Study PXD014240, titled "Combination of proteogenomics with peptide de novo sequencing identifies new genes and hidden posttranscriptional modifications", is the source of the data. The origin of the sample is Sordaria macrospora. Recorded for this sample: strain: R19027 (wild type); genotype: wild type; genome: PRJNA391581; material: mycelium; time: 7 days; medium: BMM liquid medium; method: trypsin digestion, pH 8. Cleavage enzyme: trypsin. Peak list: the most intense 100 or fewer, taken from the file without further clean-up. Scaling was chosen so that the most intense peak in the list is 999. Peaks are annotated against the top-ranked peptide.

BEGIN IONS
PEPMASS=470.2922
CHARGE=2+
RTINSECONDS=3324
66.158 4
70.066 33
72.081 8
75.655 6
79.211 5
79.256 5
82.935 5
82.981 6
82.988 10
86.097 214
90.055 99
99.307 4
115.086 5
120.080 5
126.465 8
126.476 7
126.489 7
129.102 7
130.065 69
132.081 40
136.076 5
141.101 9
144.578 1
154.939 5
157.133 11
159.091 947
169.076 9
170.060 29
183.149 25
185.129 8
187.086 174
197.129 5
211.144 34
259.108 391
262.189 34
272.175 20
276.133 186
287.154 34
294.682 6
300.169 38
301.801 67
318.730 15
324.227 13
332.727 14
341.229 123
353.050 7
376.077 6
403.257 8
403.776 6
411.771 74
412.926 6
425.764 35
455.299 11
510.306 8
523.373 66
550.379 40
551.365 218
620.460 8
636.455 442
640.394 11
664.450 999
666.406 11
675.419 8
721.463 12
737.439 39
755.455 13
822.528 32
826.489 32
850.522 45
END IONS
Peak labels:
* 90.055 = y1
* 276.133 = y2
* 755.455 = y6
* 826.489 = y7
* 185.129 = b2
* 341.229 = b3
* 551.365 = b5
* 664.450 = b6
* 332.727 = b6(2+)
* 850.522 = b7
* 425.764 = b7(2+)
* 157.133 = a2
* 523.373 = a5
* 636.455 = a6
* 822.528 = a7
* 183.149 = internal-PL-28
* 211.144 = internal-PL
* 272.175 = internal-LW-28
* 300.169 = internal-LW
* 324.227 = internal-PLL
* 510.306 = internal-PLLW
* 70.066 = immonium P
* 86.097 = immonium L/I
* 159.091 = immonium W
Suggested sequence: IARPLLWA
Chance of being right: 99%
Modified residues: none | Theoretical neutral mass: 938.5702 Da | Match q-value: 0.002 | Protein's organism: Sordaria macrospora | Termini: one end was not made by the enzyme | Residues whose order the peaks leave open: P4-L5